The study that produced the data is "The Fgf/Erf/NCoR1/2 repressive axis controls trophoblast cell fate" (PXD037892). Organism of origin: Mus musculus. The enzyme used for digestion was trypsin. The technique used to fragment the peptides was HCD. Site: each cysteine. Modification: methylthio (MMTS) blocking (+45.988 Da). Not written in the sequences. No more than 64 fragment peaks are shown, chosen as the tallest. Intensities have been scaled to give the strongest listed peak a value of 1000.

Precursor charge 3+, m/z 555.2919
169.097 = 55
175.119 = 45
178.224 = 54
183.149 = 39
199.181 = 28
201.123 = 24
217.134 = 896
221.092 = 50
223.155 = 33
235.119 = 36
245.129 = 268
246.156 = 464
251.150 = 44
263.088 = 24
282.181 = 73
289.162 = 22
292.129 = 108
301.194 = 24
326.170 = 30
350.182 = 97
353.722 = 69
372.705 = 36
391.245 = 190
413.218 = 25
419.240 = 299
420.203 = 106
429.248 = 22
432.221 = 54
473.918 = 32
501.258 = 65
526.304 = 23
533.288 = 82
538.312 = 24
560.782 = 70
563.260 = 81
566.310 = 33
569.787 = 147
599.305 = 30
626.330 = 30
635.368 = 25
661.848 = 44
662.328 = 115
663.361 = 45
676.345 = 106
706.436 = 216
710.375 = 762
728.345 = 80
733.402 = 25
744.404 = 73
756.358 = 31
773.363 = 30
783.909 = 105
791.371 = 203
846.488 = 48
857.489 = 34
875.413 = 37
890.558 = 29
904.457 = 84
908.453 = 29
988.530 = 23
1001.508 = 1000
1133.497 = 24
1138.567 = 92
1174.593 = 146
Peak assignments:
175.119 → y1 +R
246.156 → y2 +A
432.221 → y4 +AD
563.260 → y5 +M
676.345 → y6 +I
791.371 → y7 +D
904.457 → y8 +L
1001.508 → y9 +P
501.258 → y9++
1138.567 → y10 +H
569.787 → y10++
626.330 → y11++ +L
661.848 → y12++ +A
710.375 → y13++ +P
473.918 → y13+++
783.909 → y14++ +F
245.129 → b2 +PF
413.218 → b4 +PA
526.304 → b5 +L
663.361 → b6 +H
988.530 → b9 +PLD
773.363 → y7-H2O
560.782 → y10-H2O++
217.134 → a2
635.368 → a6
169.097 → internal PA
223.155 → internal LH-CO
235.119 → internal HP
251.150 → internal LH
282.181 → internal PAL
326.170 → internal PLD
419.240 → internal PALH
429.248 → internal FPAL
Peptide call: PFPALHPLDIMADAR - 99%
PTMs: none
Chemical formula: C76H118N20O20S
Calculated monoisotopic mass: 1662.8552 Da
Mass error: -0.8 ppm
Explained intensity: 73%
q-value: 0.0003
Source protein: Nuclear receptor corepressor 2 (Ncor2, Q9WU42)
Species: Mus musculus
Observed mass: 1662.854 Da